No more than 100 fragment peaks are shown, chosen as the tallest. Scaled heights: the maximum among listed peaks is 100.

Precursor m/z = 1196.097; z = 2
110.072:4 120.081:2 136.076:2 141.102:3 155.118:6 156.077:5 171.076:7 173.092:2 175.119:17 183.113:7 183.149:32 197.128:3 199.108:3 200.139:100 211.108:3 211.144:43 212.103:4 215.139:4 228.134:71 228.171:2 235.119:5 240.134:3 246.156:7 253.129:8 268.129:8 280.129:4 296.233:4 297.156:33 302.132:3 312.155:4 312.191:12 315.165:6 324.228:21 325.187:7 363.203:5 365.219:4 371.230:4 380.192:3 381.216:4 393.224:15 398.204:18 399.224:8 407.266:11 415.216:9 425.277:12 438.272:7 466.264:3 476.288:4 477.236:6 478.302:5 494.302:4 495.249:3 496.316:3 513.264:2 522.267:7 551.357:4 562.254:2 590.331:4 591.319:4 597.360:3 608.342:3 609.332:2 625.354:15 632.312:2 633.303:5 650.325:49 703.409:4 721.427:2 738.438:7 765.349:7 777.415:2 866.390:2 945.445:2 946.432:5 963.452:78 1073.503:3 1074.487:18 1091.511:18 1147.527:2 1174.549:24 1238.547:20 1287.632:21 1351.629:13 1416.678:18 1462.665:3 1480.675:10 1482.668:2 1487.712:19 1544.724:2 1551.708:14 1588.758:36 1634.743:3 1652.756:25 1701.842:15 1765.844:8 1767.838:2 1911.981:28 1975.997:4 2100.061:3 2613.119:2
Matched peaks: 175.119 -> y(1), 246.156 -> y(2), 393.224 -> y(3), 522.267 -> y(4), 650.325 -> y(5), 765.349 -> y(6), 963.452 -> y(8), 1091.511 -> y(9), 1238.547 -> y(10), 1351.629 -> y(11), 1480.675 -> y(12), 1551.708 -> y(13), 1652.756 -> y(14), 1765.844 -> y(15), 228.134 -> b(2), 315.165 -> b(3), 513.264 -> b(5), 632.312 -> y(5)-H2O, 633.303 -> y(5)-NH3, 945.445 -> y(8)-H2O, 946.432 -> y(8)-NH3, 1073.503 -> y(9)-H2O, 1074.487 -> y(9)-NH3, 1174.549 -> y(10)-CH4SO, 1287.632 -> y(11)-CH4SO, 1416.678 -> y(12)-CH4SO, 1462.665 -> y(12)-H2O, 1487.712 -> y(13)-CH4SO, 1588.758 -> y(14)-CH4SO, 1634.743 -> y(14)-H2O, 1701.842 -> y(15)-CH4SO, 1911.981 -> y(17)-CH4SO, 2100.061 -> y(19)-CH4SO, 211.108 -> b(2)-NH3, 297.156 -> b(3)-H2O, 398.204 -> b(4)-H2O, 608.342 -> b(6)-H2O, 721.427 -> b(7)-H2O, 200.139 -> a(2), 173.092 -> int(TA), 183.149 -> int(PI-CO), 197.128 -> int(IT-H2O), 199.108 -> int(TP), 211.144 -> int(PI), 215.139 -> int(IT), 302.132 -> int(TAE), 312.191 -> int(TPI), 324.228 -> int(PII), 399.224 -> int(ISTP), 415.216 -> int(ITAE), 425.277 -> int(TPII), 496.316 -> int(PIITA), 625.354 -> int(PIITAE), 120.081 -> imm. F
Putative peptide: NISTPIITAELM(ox)QPTDQEFAR
Probability correct: 99%
Molecular formula: C103H167N27O36S
Calculated mass: 2390.1788 Da
Bond coverage: 17 of 20
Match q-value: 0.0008
Observed mass: 2390.179 Da

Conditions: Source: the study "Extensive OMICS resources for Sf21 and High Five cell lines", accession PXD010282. The study covers Spodoptera frugiperda and Trichoplusia ni. Recorded for this sample: strain: Sf21; material: cells; extract: tryptic peptides, high pH reversed-phase prefractionated; method: MaxQuant Andromeda peak list, HCD FTMS. Digestion enzyme: trypsin. Note that fragments of known charge are reported as if singly charged.